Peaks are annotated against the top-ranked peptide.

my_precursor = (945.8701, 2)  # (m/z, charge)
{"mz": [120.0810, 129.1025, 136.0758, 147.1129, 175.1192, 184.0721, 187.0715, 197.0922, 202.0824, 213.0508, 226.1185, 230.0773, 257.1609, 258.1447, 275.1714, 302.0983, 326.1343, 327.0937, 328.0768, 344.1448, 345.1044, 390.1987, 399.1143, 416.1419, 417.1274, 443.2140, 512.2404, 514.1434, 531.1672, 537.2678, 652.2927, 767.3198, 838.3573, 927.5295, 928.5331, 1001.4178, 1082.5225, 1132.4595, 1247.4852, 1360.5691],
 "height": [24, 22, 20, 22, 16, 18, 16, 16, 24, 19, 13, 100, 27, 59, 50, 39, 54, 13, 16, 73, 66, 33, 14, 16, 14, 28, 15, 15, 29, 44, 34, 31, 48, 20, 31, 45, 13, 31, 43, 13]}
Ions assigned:
* 147.11 = y1 +K
* 275.17 = y2 +Q
* 390.20 = y3 +D
* 537.27 = y4 +F
* 652.29 = y5 +D
* 767.32 = y6 +D
* 838.36 = y7 +A
* 1001.42 = y8 +Y
* 1132.46 = y9 +M
* 1247.49 = y10 +D
* 1360.57 = y11 +L
* 230.08 = b2 +ND
* 345.10 = b3 +D
* 416.14 = b4 +A
* 531.17 = b5 +D
* 129.10 = y1-H2O
* 257.16 = y2-H2O
* 258.14 = y2-NH3
* 213.05 = b2-NH3
* 327.09 = b3-H2O
* 328.08 = b3-NH3
* 399.11 = b4-NH3
* 514.14 = b5-NH3
* 202.08 = a2
* 187.07 = int(DA)
* 302.10 = int(DDA)
* 344.14 = int(DLD)
* 417.13 = int(DDAD)
* 120.08 = imm. F
* 136.08 = imm. Y
Sequences that fit: {"NDDADLDMYADDFDQK": "firm"}
Mods: none; Mass error: -0.3 ppm; Share of listed intensity explained: 82%; Backbone bonds with an ion: 14 of 15; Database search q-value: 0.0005; Organism: Spodoptera frugiperda

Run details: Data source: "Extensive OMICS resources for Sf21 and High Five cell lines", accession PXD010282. The study's record names Spodoptera frugiperda and Trichoplusia ni. Experimental condition: strain: Sf21; material: cells; extract: tryptic peptides, high pH reversed-phase prefractionated; method: MaxQuant Andromeda peak list, HCD FTMS. Protease: trypsin. Fragments with a clear isotope pattern were recalculated as singly charged ions.